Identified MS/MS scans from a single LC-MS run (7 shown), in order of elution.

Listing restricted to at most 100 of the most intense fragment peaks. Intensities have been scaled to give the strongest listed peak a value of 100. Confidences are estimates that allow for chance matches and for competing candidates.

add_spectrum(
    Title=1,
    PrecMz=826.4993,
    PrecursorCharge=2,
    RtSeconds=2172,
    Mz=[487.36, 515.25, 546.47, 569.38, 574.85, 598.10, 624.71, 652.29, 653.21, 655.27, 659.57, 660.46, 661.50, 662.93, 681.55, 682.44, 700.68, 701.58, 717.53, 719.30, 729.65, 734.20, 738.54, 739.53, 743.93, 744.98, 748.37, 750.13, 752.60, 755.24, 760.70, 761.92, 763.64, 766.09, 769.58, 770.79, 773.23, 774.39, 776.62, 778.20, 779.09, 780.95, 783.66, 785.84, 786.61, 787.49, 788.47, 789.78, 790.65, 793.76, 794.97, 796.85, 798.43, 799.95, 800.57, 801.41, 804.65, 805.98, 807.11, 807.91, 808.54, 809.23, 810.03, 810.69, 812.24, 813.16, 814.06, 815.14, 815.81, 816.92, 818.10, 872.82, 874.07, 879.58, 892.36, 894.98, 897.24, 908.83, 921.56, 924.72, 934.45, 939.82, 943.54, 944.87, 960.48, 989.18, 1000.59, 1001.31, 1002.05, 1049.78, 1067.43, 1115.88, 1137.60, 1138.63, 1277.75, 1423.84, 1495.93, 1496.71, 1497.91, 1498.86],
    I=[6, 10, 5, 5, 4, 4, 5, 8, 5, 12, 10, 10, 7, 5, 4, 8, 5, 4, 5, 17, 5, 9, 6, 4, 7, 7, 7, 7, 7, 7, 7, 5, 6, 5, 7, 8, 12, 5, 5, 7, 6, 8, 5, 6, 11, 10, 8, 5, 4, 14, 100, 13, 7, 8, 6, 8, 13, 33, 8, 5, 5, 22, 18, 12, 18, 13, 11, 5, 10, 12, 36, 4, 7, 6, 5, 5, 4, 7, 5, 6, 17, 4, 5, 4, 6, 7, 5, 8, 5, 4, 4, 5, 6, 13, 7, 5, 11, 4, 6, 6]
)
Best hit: (tmt)-EGVHGGLINK(ac)K(tmt)
Reliability: strong, 90%
Elemental formula: C68[13C]8H128N18[15N]2O20
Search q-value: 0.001
Taxon: Homo sapiens
Observed mass: 1650.984 Da
Marked peaks: 487.36 a3, 515.25 b3, 546.47 y2, 652.29 b4, 660.46 y3, 748.37 b6-H2O, 773.23 y4, 774.39 y4+i, 879.58 b7, 943.54 y6, 1000.59 y7, 1137.60 y8

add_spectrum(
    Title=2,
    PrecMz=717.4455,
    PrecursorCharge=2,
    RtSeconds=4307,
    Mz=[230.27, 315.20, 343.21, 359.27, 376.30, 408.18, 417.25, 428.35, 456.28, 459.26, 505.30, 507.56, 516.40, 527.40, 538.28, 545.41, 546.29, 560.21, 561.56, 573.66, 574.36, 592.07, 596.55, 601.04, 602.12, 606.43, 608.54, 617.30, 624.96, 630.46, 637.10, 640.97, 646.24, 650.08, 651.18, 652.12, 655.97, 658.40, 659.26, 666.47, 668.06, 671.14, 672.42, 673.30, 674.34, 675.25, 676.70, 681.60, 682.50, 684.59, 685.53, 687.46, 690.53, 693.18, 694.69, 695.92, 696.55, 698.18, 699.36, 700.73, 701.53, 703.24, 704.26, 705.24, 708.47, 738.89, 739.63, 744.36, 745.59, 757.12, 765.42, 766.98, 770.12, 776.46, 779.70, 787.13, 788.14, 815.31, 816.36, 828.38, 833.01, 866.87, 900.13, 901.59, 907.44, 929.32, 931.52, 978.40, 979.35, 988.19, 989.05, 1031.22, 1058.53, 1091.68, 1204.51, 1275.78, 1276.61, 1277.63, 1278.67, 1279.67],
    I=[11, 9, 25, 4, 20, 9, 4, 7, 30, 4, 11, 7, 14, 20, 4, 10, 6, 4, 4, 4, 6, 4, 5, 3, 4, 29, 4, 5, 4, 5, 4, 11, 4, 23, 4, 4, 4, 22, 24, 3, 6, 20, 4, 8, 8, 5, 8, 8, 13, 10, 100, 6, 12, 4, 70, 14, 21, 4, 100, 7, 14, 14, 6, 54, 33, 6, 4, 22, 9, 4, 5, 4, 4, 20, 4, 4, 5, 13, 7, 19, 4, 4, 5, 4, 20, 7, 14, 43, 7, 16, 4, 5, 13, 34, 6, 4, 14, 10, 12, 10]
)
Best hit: (tmt)-LIAMK(ac)TEK(tmt)
Reliability: very strong, 99%
Elemental formula: C59[13C]8H118N12[15N]2O17S
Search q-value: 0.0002
Taxon: Homo sapiens
Observed mass: 1432.876 Da
Marked peaks: 315.20 a1, 343.21 b1, 359.27 y1-NH3, 376.30 y1, 428.35 a2, 456.28 b2, 505.30 y2, 527.40 b3, 606.43 y3, 658.40 b4, 708.47 prec-H2O²⁺, 776.46 y4, 828.38 b5, 901.59 a6, 907.44 y5, 978.40 y6, 979.35 y6+i, 1058.53 b7, 1091.68 y7

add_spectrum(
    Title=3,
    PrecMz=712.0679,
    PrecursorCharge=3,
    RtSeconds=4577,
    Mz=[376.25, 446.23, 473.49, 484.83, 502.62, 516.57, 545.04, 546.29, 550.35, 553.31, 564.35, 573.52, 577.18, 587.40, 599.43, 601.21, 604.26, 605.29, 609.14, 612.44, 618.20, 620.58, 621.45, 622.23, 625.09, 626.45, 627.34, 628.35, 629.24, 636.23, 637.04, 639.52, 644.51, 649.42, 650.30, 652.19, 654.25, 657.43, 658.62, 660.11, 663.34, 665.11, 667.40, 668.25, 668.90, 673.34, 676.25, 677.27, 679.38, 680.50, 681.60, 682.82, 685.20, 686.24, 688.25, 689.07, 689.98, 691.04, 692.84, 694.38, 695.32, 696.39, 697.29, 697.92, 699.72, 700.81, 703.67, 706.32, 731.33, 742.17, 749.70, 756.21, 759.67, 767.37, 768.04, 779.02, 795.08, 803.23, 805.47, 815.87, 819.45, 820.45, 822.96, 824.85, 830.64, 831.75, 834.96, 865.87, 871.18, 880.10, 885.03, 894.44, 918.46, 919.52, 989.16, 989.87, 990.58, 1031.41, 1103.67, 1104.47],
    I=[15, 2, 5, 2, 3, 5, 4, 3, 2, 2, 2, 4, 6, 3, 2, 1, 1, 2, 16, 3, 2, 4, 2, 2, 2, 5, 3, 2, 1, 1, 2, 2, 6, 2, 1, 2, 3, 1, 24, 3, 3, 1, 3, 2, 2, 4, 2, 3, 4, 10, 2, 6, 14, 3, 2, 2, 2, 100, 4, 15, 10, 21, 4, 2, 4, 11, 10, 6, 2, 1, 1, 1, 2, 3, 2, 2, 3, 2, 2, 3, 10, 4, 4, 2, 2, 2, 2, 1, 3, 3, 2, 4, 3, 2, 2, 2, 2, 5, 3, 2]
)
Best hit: (tmt)-ALM(ox)GLYHGQVLC(cam)K(ac)K(tmt)
Reliability: very strong, 99%
Elemental formula: C90[13C]8H162N22[15N]2O24S2
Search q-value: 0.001
Taxon: Homo sapiens
Observed mass: 2133.182 Da
Marked peaks: 376.25 y1, 546.29 y2, 609.14 b9²⁺, 658.62 b10²⁺, 731.33 b5, 819.45 y4, 820.45 y4+i, 894.44 b6, 918.46 y5, 919.52 y5+i, 1031.41 b7, 1103.67 y7, 1104.47 y7+i

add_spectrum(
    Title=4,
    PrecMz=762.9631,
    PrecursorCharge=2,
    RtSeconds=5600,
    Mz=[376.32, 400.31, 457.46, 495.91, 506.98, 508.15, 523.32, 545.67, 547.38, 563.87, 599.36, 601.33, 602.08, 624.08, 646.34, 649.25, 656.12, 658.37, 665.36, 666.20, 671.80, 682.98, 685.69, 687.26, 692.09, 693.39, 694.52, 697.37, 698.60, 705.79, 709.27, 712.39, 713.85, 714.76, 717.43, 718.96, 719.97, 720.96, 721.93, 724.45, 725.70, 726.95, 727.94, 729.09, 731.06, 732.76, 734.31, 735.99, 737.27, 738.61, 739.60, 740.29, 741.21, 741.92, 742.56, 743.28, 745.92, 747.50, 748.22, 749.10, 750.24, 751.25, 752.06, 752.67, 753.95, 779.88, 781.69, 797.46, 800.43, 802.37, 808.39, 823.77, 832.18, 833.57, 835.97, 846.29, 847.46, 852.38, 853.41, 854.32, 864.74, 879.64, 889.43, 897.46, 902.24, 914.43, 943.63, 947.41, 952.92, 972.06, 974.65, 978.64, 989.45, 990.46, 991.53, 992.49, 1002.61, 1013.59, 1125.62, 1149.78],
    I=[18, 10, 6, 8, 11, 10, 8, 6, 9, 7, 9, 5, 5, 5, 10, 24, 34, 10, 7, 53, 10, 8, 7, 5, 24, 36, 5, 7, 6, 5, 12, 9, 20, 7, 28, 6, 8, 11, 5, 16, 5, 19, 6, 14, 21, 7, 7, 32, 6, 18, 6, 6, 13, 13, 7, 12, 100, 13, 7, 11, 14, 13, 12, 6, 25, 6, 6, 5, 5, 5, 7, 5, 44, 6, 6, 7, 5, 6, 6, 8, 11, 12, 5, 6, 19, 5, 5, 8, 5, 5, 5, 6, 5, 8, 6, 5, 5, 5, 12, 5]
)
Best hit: (tmt)-K(ac)FVADGIFK(tmt)
Reliability: very strong, 99%
Elemental formula: C68[13C]8H119N13[15N]2O17
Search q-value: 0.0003
Taxon: Homo sapiens
Observed mass: 1523.912 Da
Marked peaks: 376.32 y1, 400.31 b1, 523.32 y2, 547.38 b2, 646.34 b3, 693.39 y4, 694.52 y4+i, 717.43 b4, 753.95 prec-H2O²⁺, 808.39 y5, 879.64 y6, 889.43 b6, 978.64 y7, 1002.61 b7, 1125.62 y8, 1149.78 b8

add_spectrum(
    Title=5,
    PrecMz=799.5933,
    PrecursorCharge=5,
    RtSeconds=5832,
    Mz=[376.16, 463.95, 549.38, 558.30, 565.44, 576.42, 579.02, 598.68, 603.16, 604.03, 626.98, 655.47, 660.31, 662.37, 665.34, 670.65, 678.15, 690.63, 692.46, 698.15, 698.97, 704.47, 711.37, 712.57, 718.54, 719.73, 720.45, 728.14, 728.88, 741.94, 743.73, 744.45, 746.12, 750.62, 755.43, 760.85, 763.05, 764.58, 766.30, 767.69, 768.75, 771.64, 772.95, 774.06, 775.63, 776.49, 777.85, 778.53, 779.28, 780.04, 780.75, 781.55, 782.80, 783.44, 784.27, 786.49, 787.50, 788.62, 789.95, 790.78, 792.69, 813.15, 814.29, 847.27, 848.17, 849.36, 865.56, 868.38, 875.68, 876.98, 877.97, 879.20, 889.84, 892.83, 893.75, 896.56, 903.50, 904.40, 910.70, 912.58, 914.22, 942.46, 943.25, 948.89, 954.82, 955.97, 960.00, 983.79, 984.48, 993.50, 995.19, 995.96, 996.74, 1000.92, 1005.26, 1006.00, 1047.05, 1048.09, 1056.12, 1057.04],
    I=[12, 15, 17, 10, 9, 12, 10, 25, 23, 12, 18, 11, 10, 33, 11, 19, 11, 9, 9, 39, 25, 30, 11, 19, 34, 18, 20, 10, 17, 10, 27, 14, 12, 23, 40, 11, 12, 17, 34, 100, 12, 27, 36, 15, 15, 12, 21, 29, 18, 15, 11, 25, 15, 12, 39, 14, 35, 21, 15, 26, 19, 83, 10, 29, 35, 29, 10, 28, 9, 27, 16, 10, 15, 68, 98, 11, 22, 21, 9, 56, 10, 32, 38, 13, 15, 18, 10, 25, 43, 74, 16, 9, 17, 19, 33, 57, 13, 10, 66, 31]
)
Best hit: (tmt)-SLVLQRPQTWADC(cam)VTWAC(cam)HHWHTQYSNNIR
Reliability: very strong, 99%
Elemental formula: C174[13C]4H262N53[15N]O48S2
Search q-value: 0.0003
Taxon: Homo sapiens
Observed mass: 3992.930 Da
Marked peaks: 704.47 y16³⁺, 755.43 b11²⁺, 766.30 y6, 813.15 b12²⁺, 892.83 b20³⁺ or b13²⁺, 912.58 y14²⁺, 942.46 b14²⁺, 993.50 b15²⁺, 1005.26 y15²⁺, 1056.12 y16²⁺

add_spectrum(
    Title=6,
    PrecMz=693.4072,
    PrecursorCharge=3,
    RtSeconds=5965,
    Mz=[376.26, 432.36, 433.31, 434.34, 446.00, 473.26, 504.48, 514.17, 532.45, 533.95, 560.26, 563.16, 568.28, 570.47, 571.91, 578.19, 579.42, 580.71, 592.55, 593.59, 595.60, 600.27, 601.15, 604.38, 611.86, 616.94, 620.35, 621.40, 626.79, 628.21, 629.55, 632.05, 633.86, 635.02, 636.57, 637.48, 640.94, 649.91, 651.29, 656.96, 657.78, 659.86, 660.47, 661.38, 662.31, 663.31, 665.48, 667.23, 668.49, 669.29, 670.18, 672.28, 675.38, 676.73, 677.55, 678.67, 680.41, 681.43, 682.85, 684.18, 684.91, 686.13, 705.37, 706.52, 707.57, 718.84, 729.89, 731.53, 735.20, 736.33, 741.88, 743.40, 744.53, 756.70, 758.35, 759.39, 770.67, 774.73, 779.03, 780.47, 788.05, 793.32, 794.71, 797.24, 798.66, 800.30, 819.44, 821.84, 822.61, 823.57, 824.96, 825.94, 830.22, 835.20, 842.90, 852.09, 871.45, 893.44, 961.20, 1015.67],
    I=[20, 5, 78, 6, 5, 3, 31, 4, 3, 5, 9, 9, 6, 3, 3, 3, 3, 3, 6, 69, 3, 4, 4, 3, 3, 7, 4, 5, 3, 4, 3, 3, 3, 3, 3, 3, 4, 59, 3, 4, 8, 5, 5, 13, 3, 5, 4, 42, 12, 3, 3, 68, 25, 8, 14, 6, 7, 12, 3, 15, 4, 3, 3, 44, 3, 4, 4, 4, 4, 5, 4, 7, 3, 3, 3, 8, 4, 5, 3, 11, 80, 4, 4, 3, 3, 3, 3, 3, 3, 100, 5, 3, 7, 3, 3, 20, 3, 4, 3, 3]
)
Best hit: (tmt)-DAFPVAGQK(ac)LIYAGK(tmt)
Reliability: very strong, 99%
Elemental formula: C92[13C]8H158N20[15N]2O25
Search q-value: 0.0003
Observed mass: 2077.200 Da
Marked peaks: 376.26 y1, 433.31 y2, 434.34 y2+i, 504.48 y3, 563.16 b3, 593.59 b9²⁺, 649.91 b10²⁺, 667.23 y4, 706.52 b11²⁺, 759.39 b5, 780.47 y5, 788.05 b12²⁺, 823.57 b13²⁺, 852.09 b14²⁺, 893.44 y6

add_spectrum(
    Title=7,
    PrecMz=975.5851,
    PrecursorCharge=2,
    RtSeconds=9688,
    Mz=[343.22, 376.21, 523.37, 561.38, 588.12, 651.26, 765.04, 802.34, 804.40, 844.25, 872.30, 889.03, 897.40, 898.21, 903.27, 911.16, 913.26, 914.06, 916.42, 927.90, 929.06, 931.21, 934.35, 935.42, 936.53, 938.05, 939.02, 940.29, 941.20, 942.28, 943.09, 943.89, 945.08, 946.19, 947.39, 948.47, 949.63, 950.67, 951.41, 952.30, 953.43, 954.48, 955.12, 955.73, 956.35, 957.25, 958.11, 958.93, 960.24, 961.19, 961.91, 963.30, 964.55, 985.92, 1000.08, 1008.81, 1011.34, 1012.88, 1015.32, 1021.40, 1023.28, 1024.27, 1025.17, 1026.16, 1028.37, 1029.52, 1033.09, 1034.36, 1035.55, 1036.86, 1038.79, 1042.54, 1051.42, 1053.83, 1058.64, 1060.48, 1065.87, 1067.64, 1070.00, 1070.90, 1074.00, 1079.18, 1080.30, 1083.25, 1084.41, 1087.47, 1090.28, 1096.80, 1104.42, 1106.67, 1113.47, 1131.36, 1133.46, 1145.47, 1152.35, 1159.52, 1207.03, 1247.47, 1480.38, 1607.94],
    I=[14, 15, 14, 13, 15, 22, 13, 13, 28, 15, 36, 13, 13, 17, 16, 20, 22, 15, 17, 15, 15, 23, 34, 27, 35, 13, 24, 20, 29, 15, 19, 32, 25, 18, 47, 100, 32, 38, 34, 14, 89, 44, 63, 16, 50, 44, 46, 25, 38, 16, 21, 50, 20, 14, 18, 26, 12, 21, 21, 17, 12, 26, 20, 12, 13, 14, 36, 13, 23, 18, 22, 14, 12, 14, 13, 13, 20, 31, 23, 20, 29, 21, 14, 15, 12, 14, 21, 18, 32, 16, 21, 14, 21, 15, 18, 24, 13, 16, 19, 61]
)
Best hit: (tmt)-IPTHLFTFIQFK(tmt)
Reliability: strong, 90%
Elemental formula: C91[13C]8H150N18[15N]2O20
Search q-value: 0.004
Taxon: Homo sapiens
Observed mass: 1949.156 Da
Marked peaks: 343.22 b1, 376.21 y1, 523.37 y2 or b3-H2O, 651.26 y3, 1159.52 y7, 1607.94 y11

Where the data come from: Origin (species): Homo sapiens. The sample: material: cells; health: high grade serous ovarian cancer; extract: acetyl-lysine peptide enrichment (acetylome); multiplexed conditions: cell line pairs (platinum-sensitive and resistant), carboplatin 8 h, 24 h or vehicle, plus bridge channel. Proteins were digested with trypsin. Fragmentation by CID; spectra measured on Orbitrap Fusion. MS2 resolution: low (0.5 m/z tolerance).